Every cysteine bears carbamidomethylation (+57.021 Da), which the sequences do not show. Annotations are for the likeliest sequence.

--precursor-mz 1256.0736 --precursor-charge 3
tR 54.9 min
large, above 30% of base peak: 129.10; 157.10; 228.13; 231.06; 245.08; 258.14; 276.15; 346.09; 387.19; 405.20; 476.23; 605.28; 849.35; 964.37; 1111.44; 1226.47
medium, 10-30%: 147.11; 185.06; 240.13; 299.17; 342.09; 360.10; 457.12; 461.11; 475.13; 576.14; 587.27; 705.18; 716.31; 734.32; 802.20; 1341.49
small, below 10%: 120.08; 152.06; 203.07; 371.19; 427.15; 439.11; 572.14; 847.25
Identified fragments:
147.11  y1 +K
276.15  y2 +E
405.20  y3 +E
476.23  y4 +A
605.28  y5 +E
734.32  y6 +E
849.35  y7 +D
964.37  y8 +D
1111.44  y9 +F
1226.47  y10 +D
1341.49  y11 +D
157.10  b1 +[Carbamyl]-L
228.13  b2 +A
299.17  b3 +A
258.14  y2-H2O
387.19  y3-H2O
587.27  y5-H2O
716.31  y6-H2O
129.10  a1
203.07  int(DD-CO)
231.06  int(DD)
245.08  int(DE)
342.09  int(DED-H2O)
346.09  int(DDD)
360.10  int(DED)
461.11  int(DDDD)
475.13  int(DEDD)
120.08  Imm-F
Candidate: [Carbamyl]-LAADEDDDDDDEEDDDEDDDDDDFDDEEAEEK
How sure: low, 40%
Other contenders: none
Neutral mass: 3765.199 Da

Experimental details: The sample originates from Homo sapiens. Recorded for this sample: material: cancer cell line. Proteolysis: trypsin. The spectra were recorded on Q Exactive Plus.